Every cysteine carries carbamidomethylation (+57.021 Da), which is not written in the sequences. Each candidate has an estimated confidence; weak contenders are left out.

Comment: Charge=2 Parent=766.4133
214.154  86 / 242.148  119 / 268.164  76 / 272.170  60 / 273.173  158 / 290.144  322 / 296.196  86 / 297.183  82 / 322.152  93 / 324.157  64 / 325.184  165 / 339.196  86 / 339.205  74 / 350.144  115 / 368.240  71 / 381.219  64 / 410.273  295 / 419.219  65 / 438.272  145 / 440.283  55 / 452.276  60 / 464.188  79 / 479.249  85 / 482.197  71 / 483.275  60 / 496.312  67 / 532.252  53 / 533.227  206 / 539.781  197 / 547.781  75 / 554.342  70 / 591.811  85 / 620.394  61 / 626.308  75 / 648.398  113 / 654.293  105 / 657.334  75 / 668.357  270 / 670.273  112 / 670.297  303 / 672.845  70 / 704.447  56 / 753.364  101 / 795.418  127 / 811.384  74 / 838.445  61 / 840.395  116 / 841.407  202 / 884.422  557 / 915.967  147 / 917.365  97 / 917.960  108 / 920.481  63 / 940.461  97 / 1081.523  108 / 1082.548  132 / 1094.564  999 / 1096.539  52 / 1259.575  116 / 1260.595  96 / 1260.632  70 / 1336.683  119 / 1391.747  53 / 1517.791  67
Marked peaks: 290.144 [y2], 533.227 [y5], 670.297 [y6], 884.422 [y8], 1094.564 [y10], 547.781 [y10++], 668.357 [y13++], 268.164 [b3], 325.184 [b4], 438.272 [b5], 648.398 [b7], 410.273 [a5], 242.148 [internal-AGL]
Ranking:
1. PVAGLPITLHGADDR (confidence 0.99)
Mods: none | Elemental formula: C67H110N20O21 | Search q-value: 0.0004 | Protein: ABC transporter, periplasmic component (CCNA_02275, A0A0H3C9E9) | Residues: 188-202 | Residues whose order the peaks leave open: P1-V2, P6-I7, T8-L9, G11-D13, D14-R15

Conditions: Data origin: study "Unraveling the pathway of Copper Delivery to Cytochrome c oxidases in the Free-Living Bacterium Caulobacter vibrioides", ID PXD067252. The sample derives from Caulobacter vibrioides NA1000. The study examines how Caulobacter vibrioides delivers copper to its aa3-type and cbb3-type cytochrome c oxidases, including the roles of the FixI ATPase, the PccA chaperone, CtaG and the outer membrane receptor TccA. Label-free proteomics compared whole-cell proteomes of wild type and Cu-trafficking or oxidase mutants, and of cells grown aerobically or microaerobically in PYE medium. Experimental condition: strain: NA1000; material: whole cells. Protein cleavage by trypsin. The instrument in this experiment was timsTOF Pro.